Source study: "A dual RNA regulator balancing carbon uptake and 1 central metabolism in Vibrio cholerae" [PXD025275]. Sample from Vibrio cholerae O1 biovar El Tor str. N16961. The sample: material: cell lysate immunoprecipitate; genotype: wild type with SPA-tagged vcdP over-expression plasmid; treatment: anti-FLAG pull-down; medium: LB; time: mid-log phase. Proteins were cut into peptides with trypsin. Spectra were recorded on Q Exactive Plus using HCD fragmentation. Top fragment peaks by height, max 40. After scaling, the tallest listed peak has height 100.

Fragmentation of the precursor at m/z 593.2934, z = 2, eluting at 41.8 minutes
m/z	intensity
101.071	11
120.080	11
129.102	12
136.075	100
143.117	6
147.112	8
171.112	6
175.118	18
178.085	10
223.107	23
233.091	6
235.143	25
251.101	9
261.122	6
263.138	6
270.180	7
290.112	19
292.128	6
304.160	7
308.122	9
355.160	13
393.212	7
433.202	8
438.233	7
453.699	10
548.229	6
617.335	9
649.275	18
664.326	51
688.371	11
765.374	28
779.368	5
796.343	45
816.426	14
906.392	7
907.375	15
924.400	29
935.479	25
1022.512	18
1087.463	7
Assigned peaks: y1 (147.112), y3 (438.233), y5 (664.326), y6 (765.374), y8 (935.479), y9 (1022.512), b2 (251.101), b3 (308.122), y1-18 (129.102), b2-18 (233.091), b3-18 (290.112), a2 (223.107), internal-GL-28 (143.117), internal-GL (171.112), internal-QY (292.128), internal-PEQ (355.160), immonium Q (101.071), immonium Y (136.075)
Best candidate: YSGLTPEQYK
Confidence: 0.99
Mods: none
Calculated monoisotopic mass: 1184.5714 Da
Precursor mass error: +0.8 ppm
Intensity explained: 56%
Bond coverage: 7 of 9
Protein's organism: Vibrio cholerae
Observed mass: 1184.572 Da
Order not shown by the fragments: P6-E7, Q8-Y9